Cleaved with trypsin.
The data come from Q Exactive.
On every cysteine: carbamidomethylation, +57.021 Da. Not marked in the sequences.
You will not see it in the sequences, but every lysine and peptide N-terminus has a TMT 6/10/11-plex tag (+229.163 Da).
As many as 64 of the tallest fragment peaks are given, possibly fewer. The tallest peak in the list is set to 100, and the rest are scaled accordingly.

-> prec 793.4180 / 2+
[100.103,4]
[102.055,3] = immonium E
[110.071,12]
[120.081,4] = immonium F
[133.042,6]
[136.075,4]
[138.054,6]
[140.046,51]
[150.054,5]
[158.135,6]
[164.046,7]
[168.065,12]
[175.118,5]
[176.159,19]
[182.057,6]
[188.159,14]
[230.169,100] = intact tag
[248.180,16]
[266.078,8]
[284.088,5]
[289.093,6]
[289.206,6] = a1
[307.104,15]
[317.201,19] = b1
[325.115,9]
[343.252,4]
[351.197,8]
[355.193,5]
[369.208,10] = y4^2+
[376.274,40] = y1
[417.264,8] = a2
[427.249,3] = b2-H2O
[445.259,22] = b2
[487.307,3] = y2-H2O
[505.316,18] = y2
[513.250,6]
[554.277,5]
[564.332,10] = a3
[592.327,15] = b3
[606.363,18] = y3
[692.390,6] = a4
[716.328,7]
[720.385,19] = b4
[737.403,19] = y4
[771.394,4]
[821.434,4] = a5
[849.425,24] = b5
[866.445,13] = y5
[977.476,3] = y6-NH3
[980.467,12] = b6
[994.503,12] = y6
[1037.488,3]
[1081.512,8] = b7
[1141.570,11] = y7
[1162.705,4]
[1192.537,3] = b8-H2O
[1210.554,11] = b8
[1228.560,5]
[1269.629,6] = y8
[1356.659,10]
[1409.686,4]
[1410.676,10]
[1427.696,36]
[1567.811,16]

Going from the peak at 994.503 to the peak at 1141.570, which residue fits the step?
The gap amounts to 147.067; the matching residue is phenylalanine (F) at residue mass 147.068.

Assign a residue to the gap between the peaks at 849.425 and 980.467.
Peak-to-peak difference 131.042; matches methionine (M), residue mass 131.040.

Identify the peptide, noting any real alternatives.
SQFQEMTEK (very high)